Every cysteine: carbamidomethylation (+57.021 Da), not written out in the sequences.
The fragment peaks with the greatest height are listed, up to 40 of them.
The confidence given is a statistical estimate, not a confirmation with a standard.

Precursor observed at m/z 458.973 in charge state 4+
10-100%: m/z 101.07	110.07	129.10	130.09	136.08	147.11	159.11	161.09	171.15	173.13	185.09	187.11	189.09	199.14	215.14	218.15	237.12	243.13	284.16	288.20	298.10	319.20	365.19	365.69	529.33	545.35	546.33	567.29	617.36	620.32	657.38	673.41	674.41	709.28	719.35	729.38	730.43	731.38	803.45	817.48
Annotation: 110.07 = Imm-H, 237.12 = a2, 136.08 = Imm-Y, 129.10 = y1-H2O, 529.33 = y5, 147.11 = y1, 130.09 = y1-NH3, 319.20 = y3, 218.15 = y2
Interpretation: TYCHLGTGNYHPITAK
Assignment confidence: 90%
Explained intensity: 29%; Neutral mass: 1831.863 Da; Order taken from the database: T1-H11, P12-I13

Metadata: Protease: trypsin. These are HCD spectra acquired on Orbitrap Exploris 480.